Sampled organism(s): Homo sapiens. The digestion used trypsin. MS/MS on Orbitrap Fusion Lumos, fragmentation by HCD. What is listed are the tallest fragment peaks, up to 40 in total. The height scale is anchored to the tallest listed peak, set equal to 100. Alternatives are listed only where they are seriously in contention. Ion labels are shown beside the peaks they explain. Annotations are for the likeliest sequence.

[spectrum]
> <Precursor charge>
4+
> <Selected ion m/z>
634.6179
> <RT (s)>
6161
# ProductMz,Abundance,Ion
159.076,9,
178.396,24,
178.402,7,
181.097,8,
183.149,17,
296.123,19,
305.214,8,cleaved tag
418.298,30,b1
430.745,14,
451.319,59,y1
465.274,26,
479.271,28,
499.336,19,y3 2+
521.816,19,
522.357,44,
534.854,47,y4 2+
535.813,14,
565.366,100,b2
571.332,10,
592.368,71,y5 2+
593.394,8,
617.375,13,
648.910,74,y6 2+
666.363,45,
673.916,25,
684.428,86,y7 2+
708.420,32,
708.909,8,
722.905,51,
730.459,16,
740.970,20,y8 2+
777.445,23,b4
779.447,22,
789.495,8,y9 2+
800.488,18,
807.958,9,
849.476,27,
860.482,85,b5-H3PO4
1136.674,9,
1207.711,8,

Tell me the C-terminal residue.
Lysine, K.

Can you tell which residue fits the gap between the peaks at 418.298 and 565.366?
Gap 147.068: phenylalanine (F), residue mass 147.068.

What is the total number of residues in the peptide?
14 residues long.

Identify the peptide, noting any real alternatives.
* (+304.21)-LFPDT(+79.97)PLALDANK(+304.21)K(+304.21) (99%)

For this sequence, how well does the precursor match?
Theory gives m/z 634.6156; the error is then +3.7 ppm.

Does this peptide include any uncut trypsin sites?
The chain stayed uncut after K13, which makes 1.

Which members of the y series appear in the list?
y1, y3, y4, y5, y6, y7, y8 and y9.